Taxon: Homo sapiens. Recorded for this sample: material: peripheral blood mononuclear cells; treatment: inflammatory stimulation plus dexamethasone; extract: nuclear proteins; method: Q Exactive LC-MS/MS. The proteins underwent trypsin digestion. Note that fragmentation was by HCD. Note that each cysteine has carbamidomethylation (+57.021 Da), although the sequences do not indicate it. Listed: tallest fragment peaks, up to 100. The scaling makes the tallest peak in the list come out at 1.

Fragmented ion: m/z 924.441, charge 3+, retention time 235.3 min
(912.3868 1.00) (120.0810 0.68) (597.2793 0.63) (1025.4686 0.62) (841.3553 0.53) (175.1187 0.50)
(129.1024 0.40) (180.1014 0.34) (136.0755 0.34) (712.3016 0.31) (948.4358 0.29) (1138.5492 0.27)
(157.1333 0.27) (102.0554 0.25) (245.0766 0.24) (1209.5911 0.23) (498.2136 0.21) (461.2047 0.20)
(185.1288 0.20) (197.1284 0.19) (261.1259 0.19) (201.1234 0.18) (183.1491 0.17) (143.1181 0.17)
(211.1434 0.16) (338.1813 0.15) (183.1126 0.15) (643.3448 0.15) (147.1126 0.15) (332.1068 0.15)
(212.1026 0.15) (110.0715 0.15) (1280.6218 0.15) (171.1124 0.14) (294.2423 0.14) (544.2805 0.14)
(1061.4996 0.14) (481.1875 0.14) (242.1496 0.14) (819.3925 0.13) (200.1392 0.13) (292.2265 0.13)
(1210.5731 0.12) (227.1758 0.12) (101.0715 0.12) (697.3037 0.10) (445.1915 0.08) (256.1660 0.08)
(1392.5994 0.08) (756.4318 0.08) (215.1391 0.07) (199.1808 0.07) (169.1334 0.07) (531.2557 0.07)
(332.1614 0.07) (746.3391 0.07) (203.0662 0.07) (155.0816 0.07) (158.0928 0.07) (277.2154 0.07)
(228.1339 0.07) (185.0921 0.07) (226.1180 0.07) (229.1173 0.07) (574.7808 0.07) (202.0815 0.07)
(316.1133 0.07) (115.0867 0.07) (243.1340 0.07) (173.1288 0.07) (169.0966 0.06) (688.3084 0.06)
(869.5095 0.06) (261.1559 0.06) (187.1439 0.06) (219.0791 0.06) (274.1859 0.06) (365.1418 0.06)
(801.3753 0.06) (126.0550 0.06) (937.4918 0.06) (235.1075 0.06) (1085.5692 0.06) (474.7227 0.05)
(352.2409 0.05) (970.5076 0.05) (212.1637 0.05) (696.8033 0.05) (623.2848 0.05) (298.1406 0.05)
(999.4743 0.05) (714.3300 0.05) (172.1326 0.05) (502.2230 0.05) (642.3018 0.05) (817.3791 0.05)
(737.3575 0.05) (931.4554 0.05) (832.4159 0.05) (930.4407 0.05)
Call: LM[Oxidation]AESTGLELSDEVAALLAEDVCYR
Reliability: 0.99
PTMs: oxidation on M2 | Matched intensity: 63% | Bond coverage: 18 of 24 | Protein: TAF6-like RNA polymerase II p300/CBP-associated factor-associated factor 65 kDa subunit 6L (TAF6L, Q9Y6J9) | Residues: 19-43 | Organism: Homo sapiens | Measured neutral mass: 2770.301 Da | Residues whose order the peaks leave open: L1-M2, S5-L8, S11-E13
Explained peaks:
imm(E)	102.0554
imm(Y)	136.0755
int GL-CO	143.1181
int AL-CO	157.1333
y1-NH3	158.0928
int GL	171.1124
int LS-CO	173.1288
y1	175.1187
int LS-H2O	183.1126
int AL	185.1288
b2-CH4SO	197.1284
int LL-CO	199.1808
int LS	201.1234
int SD	203.0662
int LE-CO	215.1391
int M[Oxidation]A	219.0791
int LL	227.1758
int EV	229.1173
int VAA	242.1496
int LE	243.1340
int DE	245.0766
int AAL	256.1660
b2	261.1259
int AED	316.1133
int SDE	332.1068
b3	332.1614
y2	338.1813
int ELSD	445.1915
b4	461.2047
y3-NH3	481.1875
y3	498.2136
y4	597.2793
b7-H2O	688.3084
y5	712.3016
b8-H2O	801.3753
b8	819.3925
y6	841.3553
y7	912.3868
b9	948.4358
y8	1025.4686
b10	1061.4996
y9	1138.5492
y10	1209.5911
y11	1280.6218
b13	1392.5994